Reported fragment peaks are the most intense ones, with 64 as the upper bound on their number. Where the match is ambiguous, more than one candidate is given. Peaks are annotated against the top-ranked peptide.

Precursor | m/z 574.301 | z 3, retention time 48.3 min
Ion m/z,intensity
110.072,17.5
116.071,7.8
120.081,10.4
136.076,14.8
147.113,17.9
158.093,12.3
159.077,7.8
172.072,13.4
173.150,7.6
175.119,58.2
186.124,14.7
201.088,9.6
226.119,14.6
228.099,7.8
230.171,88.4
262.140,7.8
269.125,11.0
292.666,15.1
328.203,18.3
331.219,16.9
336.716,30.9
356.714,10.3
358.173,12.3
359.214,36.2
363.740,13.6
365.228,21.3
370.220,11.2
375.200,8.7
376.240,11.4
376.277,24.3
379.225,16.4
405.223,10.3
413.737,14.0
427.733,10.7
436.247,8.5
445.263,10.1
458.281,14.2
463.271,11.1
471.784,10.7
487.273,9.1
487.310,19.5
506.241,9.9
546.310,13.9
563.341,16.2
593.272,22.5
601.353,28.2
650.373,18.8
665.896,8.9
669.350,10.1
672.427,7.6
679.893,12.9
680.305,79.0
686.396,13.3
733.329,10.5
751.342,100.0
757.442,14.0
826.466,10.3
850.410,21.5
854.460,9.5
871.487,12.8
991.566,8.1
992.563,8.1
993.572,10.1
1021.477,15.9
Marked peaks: 158.093 (y1-NH3) | 159.077 (int. AS) | 172.072 (int. GN) | 175.119 (y1) | 201.088 (int. AE) | 230.171 (intact tag) | 292.666 (b3-NH3(2+)) | 358.173 (y3-NH3) | 370.220 (b5-H2O(2+)) | 375.200 (y3) | 379.225 (b5(2+)) | 427.733 (b6-NH3(2+)) | 436.247 (b6(2+)) | 487.310 (b2) | 506.241 (y4) | 593.272 (y5) | 601.353 (b3) | 680.305 (y6) | 733.329 (y7-H2O) | 751.342 (y7) | 757.442 (b5) | 850.410 (y8) | 854.460 (b6-NH3) | 871.487 (b6) | 1021.477 (y10)
Best match: EK(tmt)NVGNVASSMAER - 0.99
PTMs: a TMT 6/10/11-plex tag on K2; Elemental formula: C67[13C]4H122N21[15N]O25S; Calculated mass: 1719.8777 Da; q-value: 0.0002; Organism: Drosophila melanogaster

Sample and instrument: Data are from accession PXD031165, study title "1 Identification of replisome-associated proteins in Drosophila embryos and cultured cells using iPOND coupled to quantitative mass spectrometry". The sample analysed here came from Drosophila melanogaster. Recorded for this sample: extract: iPOND streptavidin pull-down of EdU-labelled nascent chromatin; multiplexed conditions: EdU pulse and thymidine chase replicates. Proteins were subjected to digestion with trypsin. These are HCD spectra.